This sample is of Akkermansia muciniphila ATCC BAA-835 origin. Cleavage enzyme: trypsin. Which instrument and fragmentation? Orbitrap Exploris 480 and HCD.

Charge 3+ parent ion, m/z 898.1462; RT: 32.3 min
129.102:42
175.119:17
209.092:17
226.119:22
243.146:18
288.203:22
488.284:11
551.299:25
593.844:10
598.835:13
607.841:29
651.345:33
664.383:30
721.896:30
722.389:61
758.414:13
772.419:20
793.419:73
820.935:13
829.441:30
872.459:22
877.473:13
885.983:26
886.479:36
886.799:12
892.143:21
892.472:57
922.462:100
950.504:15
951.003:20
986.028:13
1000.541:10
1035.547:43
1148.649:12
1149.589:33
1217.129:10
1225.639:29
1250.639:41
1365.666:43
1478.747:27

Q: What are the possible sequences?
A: NKGTKDLDKTILDTNLEAAYEIAR - 0.99

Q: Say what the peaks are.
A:
| m/z | ion |
|---|---|
| 175.119 | y1 |
| 226.119 | b2-NH3 |
| 243.146 | b2 |
| 488.284 | y4 |
| 551.299 | b10++ |
| 598.835 | b11-H2O++ |
| 607.841 | b11++ |
| 651.345 | y5 |
| 664.383 | b12++ |
| 721.896 | b13++ |
| 722.389 | y6 |
| 772.419 | b14++ |
| 793.419 | y7 |
| 820.935 | b15-NH3++ |
| 829.441 | b15++ |
| 877.473 | b16-NH3++ |
| 885.983 | b16++ |
| 886.479 | b16++ isotope |
| 892.143 | p-H2O+++ |
| 892.472 | p-NH3+++ |
| 922.462 | y8 |
| 950.504 | b17++ |
| 951.003 | b17++ isotope |
| 986.028 | b18++ |
| 1000.541 | b9 |
| 1035.547 | y9 |
| 1149.589 | y10 |
| 1217.129 | y22-NH3++ |
| 1225.639 | y22++ |
| 1250.639 | y11 |
| 1365.666 | y12 |
| 1478.747 | y13 |

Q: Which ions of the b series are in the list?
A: b2, b9, b10, b11, b12, b13, b14, b15, b16, b17 and b18.